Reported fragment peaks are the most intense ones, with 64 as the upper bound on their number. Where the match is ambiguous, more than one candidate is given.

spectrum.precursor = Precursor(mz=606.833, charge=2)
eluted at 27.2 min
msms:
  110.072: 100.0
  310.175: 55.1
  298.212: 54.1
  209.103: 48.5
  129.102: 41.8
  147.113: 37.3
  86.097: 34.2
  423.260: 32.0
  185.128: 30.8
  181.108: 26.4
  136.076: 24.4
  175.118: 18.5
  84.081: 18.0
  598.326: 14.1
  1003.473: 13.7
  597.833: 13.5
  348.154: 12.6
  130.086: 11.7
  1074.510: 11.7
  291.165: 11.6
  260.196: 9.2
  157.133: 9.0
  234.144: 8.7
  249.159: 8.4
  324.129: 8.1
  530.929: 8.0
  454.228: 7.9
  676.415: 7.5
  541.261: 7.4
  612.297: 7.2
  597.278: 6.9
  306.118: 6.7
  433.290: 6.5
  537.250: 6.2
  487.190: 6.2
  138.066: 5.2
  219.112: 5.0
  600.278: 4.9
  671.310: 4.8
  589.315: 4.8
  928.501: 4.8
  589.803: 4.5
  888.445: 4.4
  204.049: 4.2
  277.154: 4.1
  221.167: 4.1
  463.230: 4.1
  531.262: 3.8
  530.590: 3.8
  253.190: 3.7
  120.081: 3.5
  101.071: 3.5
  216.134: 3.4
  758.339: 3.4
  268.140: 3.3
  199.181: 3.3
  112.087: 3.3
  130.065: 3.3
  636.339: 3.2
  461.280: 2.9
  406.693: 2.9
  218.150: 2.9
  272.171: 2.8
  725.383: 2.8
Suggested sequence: QRHDGAFLIR
Estimated confidence: 99%
Mods: none
Molecular formula: C53H85N19O14
Theoretical neutral mass: 1211.6523 Da
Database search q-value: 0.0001
Species: Homo sapiens
Residues whose order the peaks leave open: Q1-R2, H3-D4, G5-F7
Peak assignments: 86.10: immonium L/I, 101.07: a1, 110.07: immonium H, 112.09: immonium R-17, 120.08: immonium F, 175.12: y1, 268.14: b2-17, 406.69: b7^2+, 454.23: b8-18^2+, 463.23: b8^2+, 537.25: b4, 597.83: parent-18^2+, 598.33: parent-17^2+, 676.42: y6, 928.50: y8
Probable second peptide in the scan: HADYIASYGSK, 2+, precursor 606.29. Ions: 147.11: y1, 209.10: b2, 234.14: y2, 291.17: y3, 324.13: b3, 487.19: b4, 541.26: y5, 600.28: b5, 612.30: y6, 671.31: b6, 725.38: y7, 888.45: y8, 1003.47: y9, 1074.51: y10

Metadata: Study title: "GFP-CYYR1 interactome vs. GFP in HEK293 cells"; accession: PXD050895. Biological source: Homo sapiens. The sample: strain: HEK293; material: cell lysate; extract: GFP-Trap affinity pull-down. The protease used was trypsin. Spectra were acquired by HCD fragmentation; the instrument was Q Exactive HF-X.